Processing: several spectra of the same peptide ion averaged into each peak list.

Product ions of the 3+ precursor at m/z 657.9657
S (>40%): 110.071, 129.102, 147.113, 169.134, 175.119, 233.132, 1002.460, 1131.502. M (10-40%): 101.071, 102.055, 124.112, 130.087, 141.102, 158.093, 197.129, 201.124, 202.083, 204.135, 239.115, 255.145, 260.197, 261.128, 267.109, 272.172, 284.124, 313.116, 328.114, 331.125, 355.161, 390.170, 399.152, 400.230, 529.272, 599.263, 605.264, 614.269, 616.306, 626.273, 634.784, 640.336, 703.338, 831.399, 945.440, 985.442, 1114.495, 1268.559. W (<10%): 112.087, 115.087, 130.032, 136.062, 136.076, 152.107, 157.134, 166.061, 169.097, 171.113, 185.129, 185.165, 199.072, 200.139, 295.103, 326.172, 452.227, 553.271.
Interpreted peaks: y1+ +R at 175.119, y2+ +P at 272.172, y3+ +Q at 400.230, y4+ +E at 529.272, y5+ +S at 616.306, y6+ +S at 703.338, y7+ +Q at 831.399, y8+ +N at 945.440, y9+ +G at 1002.460, y10+ +E at 1131.502, y11+ +H at 1268.559, y11++ at 634.784, b2+ +M(+15.99)I at 261.128, b3+ +E at 390.170, y1-NH3+ at 158.093, y2-NH3+ at 255.145, y9-NH3+ at 985.442, b2-CH4SO+ at 197.129, b3-CH4SO+ at 326.172, b6-CH4SO+ at 640.336, b11-H2O++ at 626.273, a2+ at 233.132, int(SN) at 202.083, int(HE-CO) at 239.115, int(HE) at 267.109, int(ESN-H2O) at 313.116, int(ESN) at 331.125, int(EQP) at 355.161, int(SNIH) at 452.227, Q immonium at 101.071, E immonium at 102.055, H immonium at 110.071, R-NH3 immonium at 112.087
ID: M(+15.99)IESNIHEGNQSSEQPR (confidence 99%)
Modified residues: oxidation on M1; Molecular formula: C78H126N26O32S; Share of listed intensity explained: 62%; Backbone bonds with an ion: 13 of 16; Protein: Phospho-2-dehydro-3-deoxyheptonate aldolase, Tyr-sensitive (aroF, P00888); Location: 301-317; Order taken from the database: M1-I2, S4-I6

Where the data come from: This sample is of Escherichia coli origin. Fragmentation: HCD.